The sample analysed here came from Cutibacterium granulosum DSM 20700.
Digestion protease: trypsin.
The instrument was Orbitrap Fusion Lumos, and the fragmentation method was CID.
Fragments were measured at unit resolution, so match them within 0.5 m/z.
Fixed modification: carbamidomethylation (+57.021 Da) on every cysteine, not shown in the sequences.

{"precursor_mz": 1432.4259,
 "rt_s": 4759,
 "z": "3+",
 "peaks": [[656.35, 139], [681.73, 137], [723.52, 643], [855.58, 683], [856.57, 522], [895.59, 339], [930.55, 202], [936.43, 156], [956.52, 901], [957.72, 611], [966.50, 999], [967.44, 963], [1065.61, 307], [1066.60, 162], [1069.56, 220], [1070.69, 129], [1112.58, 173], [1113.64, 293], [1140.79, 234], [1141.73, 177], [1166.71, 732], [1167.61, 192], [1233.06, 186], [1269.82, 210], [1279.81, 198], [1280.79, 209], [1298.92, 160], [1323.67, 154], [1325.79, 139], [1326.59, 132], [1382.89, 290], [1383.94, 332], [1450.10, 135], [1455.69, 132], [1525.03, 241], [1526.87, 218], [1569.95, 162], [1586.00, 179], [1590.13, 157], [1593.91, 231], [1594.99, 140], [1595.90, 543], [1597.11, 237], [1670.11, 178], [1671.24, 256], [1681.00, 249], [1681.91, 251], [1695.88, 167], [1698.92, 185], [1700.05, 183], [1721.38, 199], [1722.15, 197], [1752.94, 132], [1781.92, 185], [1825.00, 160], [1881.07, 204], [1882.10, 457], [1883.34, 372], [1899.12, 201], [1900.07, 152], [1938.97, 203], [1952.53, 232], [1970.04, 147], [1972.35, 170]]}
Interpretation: GHQAFVQTGWPLFTLSNYPTLIEVAAANQAITPDQLAALK
Confidence: 60%
Could also be: none
Measured neutral mass: 4294.256 Da
Assigned peaks: y8 at 855.58, y9 at 956.52, y10 at 1069.56, y11 at 1140.79, y13 at 1382.89, y15 at 1525.03, y16 at 1595.90, b10 at 1112.58, b32 2+ at 1721.38, b16-H2O at 1752.94, b35-H2O 2+ at 1882.10, y9 iso1 at 957.72, y10 iso1 at 1070.69, y11 iso1 at 1141.73